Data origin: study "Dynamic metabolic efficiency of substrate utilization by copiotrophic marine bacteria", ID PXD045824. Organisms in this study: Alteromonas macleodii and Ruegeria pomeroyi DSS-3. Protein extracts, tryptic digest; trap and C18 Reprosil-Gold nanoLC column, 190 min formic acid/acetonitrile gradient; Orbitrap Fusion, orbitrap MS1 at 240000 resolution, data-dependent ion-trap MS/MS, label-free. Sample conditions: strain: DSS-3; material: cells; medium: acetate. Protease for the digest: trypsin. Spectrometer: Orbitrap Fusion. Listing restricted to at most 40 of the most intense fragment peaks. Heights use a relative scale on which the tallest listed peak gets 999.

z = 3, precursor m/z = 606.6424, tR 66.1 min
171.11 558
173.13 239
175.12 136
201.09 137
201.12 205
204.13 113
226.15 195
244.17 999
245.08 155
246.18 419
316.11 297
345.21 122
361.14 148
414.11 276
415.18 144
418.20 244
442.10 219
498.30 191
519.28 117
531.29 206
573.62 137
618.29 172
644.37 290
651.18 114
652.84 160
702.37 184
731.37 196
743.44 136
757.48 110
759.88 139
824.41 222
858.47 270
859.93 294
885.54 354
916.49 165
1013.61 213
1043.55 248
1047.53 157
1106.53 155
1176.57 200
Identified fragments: 244.17 y2 +PK, 618.29 y5 +ENM, 731.37 y6 +I, 916.49 y8 +GK, 1047.53 y9 +M, 1176.57 y10 +E, 652.84 y11^2 +K, 702.37 y12^2 +V, 759.88 y13^2 +D, 824.41 y14^2 +E, 859.93 y15^2 +A, 573.62 y15^3, 171.11 b2 +VA, 415.18 b4 +ED, 226.15 y2-H2O, 316.11 int(AED)
Candidates:
  VAEDVKEMGKIENMPK	99%
Mods: none | Chemical formula: C77H132N20O26S2 | Error: -0.5 ppm | Bond coverage: 11 of 15 | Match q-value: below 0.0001 | Organism: Ruegeria pomeroyi | Measured neutral mass: 1816.905 Da